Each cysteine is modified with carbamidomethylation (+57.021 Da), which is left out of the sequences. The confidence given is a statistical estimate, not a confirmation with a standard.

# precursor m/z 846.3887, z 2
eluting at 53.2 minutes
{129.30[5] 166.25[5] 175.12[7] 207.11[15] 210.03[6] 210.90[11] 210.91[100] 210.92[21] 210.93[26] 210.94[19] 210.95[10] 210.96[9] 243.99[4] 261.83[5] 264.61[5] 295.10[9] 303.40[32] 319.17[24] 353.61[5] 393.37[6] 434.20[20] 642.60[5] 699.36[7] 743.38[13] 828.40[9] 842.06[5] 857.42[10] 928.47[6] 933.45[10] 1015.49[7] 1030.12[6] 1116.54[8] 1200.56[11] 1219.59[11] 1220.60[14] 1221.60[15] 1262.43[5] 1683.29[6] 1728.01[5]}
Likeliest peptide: SFEQGSLDEHKN[Deamidated]GSR (90%)
Modifications: deamidation on N12
Mass error: +4.8 ppm
Share of listed intensity explained: 19%
Backbone bonds with an ion: 6 of 14
Annotation: 319.17 = y3, 434.20 = y4, 207.11 = a2, 1200.56 = y11, 828.40 = y7, 699.36 = y6, 175.12 = y1

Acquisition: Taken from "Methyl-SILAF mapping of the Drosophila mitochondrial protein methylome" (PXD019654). The sample was prepared from Drosophila melanogaster. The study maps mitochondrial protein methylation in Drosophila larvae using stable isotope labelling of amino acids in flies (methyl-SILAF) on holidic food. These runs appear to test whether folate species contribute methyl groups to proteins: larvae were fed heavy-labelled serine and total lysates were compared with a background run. The peptides result from digestion with trypsin. Which fragmentation method? HCD.